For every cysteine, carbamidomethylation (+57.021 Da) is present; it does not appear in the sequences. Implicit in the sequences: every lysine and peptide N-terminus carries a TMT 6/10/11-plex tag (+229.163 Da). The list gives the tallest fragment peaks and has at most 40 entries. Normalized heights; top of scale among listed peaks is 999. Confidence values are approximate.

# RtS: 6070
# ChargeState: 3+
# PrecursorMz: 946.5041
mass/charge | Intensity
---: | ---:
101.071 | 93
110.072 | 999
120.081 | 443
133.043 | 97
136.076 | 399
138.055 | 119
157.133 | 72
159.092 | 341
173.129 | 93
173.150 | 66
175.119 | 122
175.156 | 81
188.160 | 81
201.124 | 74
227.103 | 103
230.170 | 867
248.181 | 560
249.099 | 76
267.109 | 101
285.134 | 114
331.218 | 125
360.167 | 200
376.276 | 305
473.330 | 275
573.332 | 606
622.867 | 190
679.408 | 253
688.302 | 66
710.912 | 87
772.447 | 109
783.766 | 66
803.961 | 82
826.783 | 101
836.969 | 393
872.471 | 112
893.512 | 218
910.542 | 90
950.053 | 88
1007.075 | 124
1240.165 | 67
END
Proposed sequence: TVGGKEDVIWELLNHAQEHFG 0.99
Mods: only the fixed ones; Monoisotopic mass: 2836.4914 Da; Precursor mass error: -0.3 ppm; Share of listed intensity explained: 64%; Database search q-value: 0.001; From protein: Serotransferrin (TF, Q29443); Location: 278-298; Organism: Bos taurus; Specificity: one end was not made by the enzyme; Order not shown by the fragments: V2-D7, A16-E18, H19-G21
Marked peaks: y3 at 360.167, y6 at 688.302, b1 at 331.218, b7++ at 573.332, b8++ at 622.867, b9++ at 679.408, b10++ at 772.447, b11++ at 836.969, b12++ at 893.512, b13++ at 950.053, b14++ at 1007.075, internal EH-H2O at 249.099, internal EH at 267.109, internal HF at 285.134, immonium Q at 101.071, immonium H at 110.072, immonium F at 120.081, immonium W at 159.092, tag ion at 230.170

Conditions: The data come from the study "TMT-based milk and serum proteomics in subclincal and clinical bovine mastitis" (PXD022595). Sample source (organism): Bos taurus. The sample: material: serum. Digestion was done with trypsin. The mass spectrometer was Q Exactive.